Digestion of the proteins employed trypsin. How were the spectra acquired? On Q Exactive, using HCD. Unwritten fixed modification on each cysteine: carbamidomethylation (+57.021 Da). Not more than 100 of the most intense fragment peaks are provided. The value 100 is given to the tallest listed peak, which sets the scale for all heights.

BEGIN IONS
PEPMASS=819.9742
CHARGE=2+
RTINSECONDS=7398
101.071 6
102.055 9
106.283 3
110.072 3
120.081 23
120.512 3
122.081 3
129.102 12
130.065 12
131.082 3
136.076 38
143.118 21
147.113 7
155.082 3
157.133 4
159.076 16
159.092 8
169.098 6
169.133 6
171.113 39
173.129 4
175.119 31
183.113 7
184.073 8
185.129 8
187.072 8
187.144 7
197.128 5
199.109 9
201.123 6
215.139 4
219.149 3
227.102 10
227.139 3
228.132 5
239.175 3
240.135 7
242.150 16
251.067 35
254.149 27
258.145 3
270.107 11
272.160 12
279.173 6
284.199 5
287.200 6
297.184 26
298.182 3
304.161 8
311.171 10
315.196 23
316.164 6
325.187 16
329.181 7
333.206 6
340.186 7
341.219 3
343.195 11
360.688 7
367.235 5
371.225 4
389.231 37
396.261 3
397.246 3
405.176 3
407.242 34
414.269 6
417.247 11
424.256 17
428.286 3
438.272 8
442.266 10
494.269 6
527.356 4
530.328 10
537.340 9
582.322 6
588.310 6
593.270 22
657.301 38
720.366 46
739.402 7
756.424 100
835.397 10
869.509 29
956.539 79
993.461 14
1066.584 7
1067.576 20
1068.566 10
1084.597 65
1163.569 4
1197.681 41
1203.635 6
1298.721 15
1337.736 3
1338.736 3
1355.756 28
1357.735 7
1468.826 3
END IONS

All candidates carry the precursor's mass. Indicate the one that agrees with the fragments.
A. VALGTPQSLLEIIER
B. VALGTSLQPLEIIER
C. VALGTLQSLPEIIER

C, i.e. VALGTLQSLPEIIER.

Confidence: 99%
Assigned peaks:
imm Q	101.071
imm E	102.055
int(GT-CO)	131.082
a2	143.118
int(AL-CO)	157.133
int(GT)	159.076
b2	171.113
int(SL-CO)	173.129
y1	175.119
int(SL-H2O)	183.113
int(AL)	185.129
int(TL-CO)	187.144
int(TL-H2O)	197.128
int(PE-CO)	199.109
int(SL)	201.123
int(TL)	215.139
int(PE)	227.102
int(LQ)	242.150
int(LGT-H2O)	254.149
int(LGT)	272.160
b3	284.199
y2	304.161
int(LQS-H2O)	311.171
int(TLQ-H2O)	325.187
int(LQS)	329.181
int(LPE)	340.186
b4	341.219
int(TLQ)	343.195
a5	414.269
y3	417.247
b5-H2O	424.256
b5	442.266
y4	530.328
b6-H2O	537.340
y6-NH3	739.402
y6	756.424
y7	869.509
y8	956.539
y9-H2O	1066.584
y9-NH3	1067.576
y9	1084.597
y10	1197.681
y11	1298.721
y12-H2O	1337.736
y12-NH3	1338.736
y12	1355.756
y13	1468.826